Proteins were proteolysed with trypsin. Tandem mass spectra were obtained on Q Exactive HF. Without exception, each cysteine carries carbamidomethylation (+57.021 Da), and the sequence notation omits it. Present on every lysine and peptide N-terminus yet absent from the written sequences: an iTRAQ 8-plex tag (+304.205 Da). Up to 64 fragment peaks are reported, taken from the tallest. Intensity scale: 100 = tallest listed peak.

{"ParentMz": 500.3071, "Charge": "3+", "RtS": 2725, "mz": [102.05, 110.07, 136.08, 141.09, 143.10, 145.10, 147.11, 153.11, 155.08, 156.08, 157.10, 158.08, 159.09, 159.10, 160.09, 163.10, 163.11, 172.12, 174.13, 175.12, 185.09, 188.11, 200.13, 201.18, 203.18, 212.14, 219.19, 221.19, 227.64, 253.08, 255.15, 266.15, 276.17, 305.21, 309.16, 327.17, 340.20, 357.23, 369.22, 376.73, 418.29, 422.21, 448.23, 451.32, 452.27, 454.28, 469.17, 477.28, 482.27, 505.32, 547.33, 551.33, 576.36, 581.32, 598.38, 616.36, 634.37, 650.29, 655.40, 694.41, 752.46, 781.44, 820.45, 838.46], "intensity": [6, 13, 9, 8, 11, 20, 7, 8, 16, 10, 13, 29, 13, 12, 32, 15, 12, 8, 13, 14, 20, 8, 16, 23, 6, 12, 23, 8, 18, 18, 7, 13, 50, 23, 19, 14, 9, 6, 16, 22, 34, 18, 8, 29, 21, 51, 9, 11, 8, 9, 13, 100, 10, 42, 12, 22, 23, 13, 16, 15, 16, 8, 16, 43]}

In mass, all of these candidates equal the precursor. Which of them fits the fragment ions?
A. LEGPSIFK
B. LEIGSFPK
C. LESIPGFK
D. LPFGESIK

Selected: C, LESIPGFK. b and y ions that find a matching peak: 4 for A, 3 for B, 8 for C and 2 for D.

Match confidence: confident, 99%
Annotated peaks:
102.05	imm. E
305.21	whole tag
376.73	y_4^2
418.29	b_1
451.32	y_1
547.33	b_2
598.38	y_2
616.36	b_3-H2O
634.37	b_3
655.40	y_3
752.46	y_4